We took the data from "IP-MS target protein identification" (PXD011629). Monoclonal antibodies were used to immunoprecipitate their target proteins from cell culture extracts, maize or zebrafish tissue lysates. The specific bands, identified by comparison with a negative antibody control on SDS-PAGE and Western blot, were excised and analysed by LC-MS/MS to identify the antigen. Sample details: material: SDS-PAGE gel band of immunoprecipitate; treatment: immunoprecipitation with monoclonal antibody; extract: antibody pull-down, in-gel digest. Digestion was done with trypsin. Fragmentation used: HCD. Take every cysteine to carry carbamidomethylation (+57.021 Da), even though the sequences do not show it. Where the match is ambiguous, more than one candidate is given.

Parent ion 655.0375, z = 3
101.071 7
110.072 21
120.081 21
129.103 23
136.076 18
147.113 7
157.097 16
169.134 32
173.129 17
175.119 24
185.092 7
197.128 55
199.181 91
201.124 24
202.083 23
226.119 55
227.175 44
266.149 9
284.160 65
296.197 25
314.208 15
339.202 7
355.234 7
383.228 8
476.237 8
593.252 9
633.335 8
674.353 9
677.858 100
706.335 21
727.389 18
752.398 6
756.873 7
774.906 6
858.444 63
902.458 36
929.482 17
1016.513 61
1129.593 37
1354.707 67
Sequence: LLSPVVPQISAPQSNKER, 99%
Formula: C86H147N25O27
Precursor mass error: +0.4 ppm
Intensity explained: 82%
From protein: Nuclear pore complex protein Nup93 (NUP93, Q8N1F7)
Residues: 645-662
Species: Homo sapiens
Ions assigned:
175.12  y1
633.34  y5
858.44  y7
929.48  y8
1016.51  y9
1129.59  y10
1354.71  y12
677.86  y12^2
727.39  y13^2
227.18  b2
314.21  b3
296.20  b3-H2O
199.18  a2
157.10  SP-CO internal
169.13  PV-CO internal
173.13  LS-CO internal
185.09  SP internal
197.13  PV internal
201.12  LS internal
202.08  SN internal
226.12  PQ internal
266.15  SPV-H2O internal
284.16  SPV internal
339.20  PQI internal
383.23  SPVV internal
101.07  imm Q